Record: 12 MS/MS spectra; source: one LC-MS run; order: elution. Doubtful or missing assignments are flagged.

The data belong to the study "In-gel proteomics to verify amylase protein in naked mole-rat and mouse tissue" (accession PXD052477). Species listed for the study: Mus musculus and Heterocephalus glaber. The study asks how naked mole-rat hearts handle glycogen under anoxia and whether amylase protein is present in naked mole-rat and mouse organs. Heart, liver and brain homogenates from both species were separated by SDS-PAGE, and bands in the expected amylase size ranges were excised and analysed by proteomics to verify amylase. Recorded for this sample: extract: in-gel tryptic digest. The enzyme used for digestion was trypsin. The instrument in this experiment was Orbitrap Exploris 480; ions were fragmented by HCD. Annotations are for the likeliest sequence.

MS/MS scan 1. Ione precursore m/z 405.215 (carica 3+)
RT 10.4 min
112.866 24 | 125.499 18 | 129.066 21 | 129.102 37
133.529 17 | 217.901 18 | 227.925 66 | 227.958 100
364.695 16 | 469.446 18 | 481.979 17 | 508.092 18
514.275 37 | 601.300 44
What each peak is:
514.275  y_4
601.300  y_5
Ranking: {"QQDLKSPNQR": "tentative, 60%"}

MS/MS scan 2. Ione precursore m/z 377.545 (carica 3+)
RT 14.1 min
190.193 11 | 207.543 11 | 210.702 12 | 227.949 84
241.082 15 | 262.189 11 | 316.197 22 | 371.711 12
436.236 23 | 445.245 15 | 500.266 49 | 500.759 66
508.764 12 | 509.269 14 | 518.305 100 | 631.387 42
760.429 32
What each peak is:
518.305  y_4
631.387  y_5
316.197  y_5 2+
760.429  y_6
509.269  y_8 2+
371.711  y_6-H2O 2+
436.236  y_7-H2O 2+
500.266  y_8-H2O 2+
500.759  y_8-NH3 2+
Ranking: {"IQEEISQKR": "confident, 99%"}
PTMs: none
Elemental formula: C47H83N15O17
Explained intensity: 68%

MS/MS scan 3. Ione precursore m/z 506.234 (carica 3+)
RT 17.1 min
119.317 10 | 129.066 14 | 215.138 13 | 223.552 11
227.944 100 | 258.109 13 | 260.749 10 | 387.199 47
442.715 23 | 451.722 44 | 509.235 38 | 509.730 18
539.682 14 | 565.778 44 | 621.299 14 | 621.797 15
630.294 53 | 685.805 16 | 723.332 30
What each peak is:
387.199  y_6 2+
451.722  y_7 2+
509.235  y_8 2+
565.778  y_9 2+
630.294  y_10 2+
723.332  y_12 2+
129.066  b_2
258.109  b_3
442.715  y_7-H2O 2+
621.299  y_10-H2O 2+
621.797  y_10-H2O 2+ isotope
Ranking: {"AGEEIDEPSERER": "confident, 99%"}
PTMs: none
Elemental formula: C60H97N19O27
Explained intensity: 64%

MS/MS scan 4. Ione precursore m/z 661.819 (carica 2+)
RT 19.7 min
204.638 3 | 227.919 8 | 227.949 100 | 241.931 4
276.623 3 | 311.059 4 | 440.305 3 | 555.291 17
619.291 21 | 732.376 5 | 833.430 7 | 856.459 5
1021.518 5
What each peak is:
619.291  y_5
732.376  y_6
833.430  y_7
1021.518  y_9
555.291  y_5-CH4SO
Ranking: {"ATETSTIPAM[Oxidation]ER": "fairly confident, 90%"}
PTMs: oxidation on M10
Elemental formula: C53H91N15O22S
Explained intensity: 29%

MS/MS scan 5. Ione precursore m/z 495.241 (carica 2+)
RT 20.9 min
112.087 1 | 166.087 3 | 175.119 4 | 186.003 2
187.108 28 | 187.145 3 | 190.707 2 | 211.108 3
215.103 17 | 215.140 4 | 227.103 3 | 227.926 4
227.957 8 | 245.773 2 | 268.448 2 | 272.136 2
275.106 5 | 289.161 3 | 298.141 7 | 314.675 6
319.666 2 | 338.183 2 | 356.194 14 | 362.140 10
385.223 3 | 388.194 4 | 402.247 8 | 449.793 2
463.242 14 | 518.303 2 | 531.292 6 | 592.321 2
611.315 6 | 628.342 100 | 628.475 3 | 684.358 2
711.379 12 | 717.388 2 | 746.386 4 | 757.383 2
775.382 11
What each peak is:
175.119  y_1
289.161  y_2
402.247  y_3
531.292  y_4
628.342  y_5
314.675  y_5 2+
775.382  y_6
388.194  y_6 2+
215.103  b_2
362.140  b_3
272.136  y_2-NH3
385.223  y_3-NH3
611.315  y_5-NH3
711.379  y_6-CH4SO
356.194  y_6-CH4SO 2+
298.141  b_3-CH4SO
187.108  a_2
463.242  p-CH4SO 2+
227.103  PE internal
112.087  imm(R-NH3)
Ranking: {"DVM[Oxidation]PEINR": "confident, 99%"}
PTMs: oxidation on M3
Elemental formula: C40H68N12O15S
Explained intensity: 81%

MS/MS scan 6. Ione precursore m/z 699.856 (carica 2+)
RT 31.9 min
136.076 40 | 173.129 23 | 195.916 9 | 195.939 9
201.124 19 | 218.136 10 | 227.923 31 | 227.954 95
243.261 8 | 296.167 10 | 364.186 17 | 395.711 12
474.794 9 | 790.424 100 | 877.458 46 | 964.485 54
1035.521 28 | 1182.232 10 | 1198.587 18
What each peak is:
790.424  y_8
395.711  y_8 2+
877.458  y_9
964.485  y_10
1035.521  y_11
1198.587  y_12
201.124  b_2
364.186  b_3
173.129  a_2
136.076  imm(Y)
Ranking: {"SLYASSPGGAYVAR": "fairly confident, 90%"}
PTMs: none
Elemental formula: C62H95N17O20
Explained intensity: 65%
Protein match: Vimentin (Vim, E3VX82)

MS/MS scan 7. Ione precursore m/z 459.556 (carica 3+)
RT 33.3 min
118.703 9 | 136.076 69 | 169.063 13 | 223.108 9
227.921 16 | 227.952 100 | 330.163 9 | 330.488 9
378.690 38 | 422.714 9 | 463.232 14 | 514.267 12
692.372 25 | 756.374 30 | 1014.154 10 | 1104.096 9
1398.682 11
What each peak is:
330.163  y_5 2+
756.374  y_6
378.690  y_6 2+
514.267  y_9 2+
692.372  y_6-CH4SO
169.063  b_2-H2O
463.232  PHLD internal
136.076  imm(Y)
Ranking: {"EGYSALPHLDM[Oxidation]K": "fairly confident, 90%"}
PTMs: oxidation on M11
Elemental formula: C60H93N15O20S
Explained intensity: 53%

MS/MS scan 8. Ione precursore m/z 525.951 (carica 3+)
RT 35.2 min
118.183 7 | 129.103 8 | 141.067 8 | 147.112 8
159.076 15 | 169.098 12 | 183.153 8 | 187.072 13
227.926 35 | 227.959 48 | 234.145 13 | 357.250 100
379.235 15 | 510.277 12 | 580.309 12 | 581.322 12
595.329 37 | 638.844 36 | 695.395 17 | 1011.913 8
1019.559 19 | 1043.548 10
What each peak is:
147.112  y_1
234.145  y_2
1019.559  y_10
510.277  y_10 2+
595.329  y_12 2+
638.844  y_13 2+
695.395  y_14 2+
187.072  b_2
129.103  y_1-H2O
159.076  a_2
Ranking: {"ADLSGISGGRDLSISK": "fairly confident, 90%"}
PTMs: none
Elemental formula: C65H114N20O25
Explained intensity: 39%
Protein match: Leukocyte elastase inhibitor (SERPINB1, G5BKF2)

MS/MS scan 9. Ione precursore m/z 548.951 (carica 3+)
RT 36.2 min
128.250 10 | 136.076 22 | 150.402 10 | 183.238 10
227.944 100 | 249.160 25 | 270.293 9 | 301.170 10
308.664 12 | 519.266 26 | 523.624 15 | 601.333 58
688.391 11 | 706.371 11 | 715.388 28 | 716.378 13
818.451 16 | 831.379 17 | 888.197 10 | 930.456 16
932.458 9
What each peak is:
601.333  y_5
301.170  y_5 2+
831.379  y_7
930.456  y_8
519.266  b_5
308.664  b_6 2+
715.388  b_7
Ranking: {"GRGFTPVVDDPVTER": "fairly confident, 90%"}
PTMs: none
Elemental formula: C71H113N21O24
Explained intensity: 38%

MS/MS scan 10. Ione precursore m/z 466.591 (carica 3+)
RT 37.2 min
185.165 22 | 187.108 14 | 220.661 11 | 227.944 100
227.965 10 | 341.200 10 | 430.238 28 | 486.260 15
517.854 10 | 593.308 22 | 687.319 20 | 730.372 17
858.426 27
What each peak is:
430.238  y_4
593.308  y_5
730.372  y_6
858.426  y_8
486.260  y_9 2+
185.165  a_2
Ranking: {"VIDVIGAHYPGTR": "fairly confident, 90%"}
PTMs: none
Elemental formula: C63H100N18O18
Explained intensity: 43%

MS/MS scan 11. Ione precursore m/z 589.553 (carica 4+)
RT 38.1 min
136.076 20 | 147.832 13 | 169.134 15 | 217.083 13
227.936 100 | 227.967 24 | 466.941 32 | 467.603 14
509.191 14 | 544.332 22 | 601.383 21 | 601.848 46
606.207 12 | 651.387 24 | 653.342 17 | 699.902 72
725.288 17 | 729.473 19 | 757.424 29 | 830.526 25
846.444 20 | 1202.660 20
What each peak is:
601.383  y_5
729.473  y_6
830.526  y_7
544.332  y_10 2+
601.848  y_11 2+
651.387  y_12 2+
699.902  y_13 2+
466.941  y_13 3+
757.424  y_14 2+
217.083  b_2
725.288  b_6-H2O
136.076  imm(Y)
Ranking: {"TDSFEYVDPVDGTVTKKQGLR": "fairly confident, 90%"}
PTMs: none
Elemental formula: C103H163N27O36
Explained intensity: 58%

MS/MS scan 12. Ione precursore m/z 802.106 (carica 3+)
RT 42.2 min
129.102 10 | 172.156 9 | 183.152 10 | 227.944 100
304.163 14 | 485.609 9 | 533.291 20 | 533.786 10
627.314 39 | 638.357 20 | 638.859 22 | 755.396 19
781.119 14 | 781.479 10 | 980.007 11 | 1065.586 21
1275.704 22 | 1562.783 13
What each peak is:
304.163  y_2
627.314  y_5
755.396  y_6
1065.586  y_10
533.291  y_10 2+
1275.704  y_12
638.357  y_12 2+
638.859  y_12 2+ isotope
Ranking: {"KM[Oxidation]GLVDQLVEPLGPGVKPPEER": "tentative, 60%"}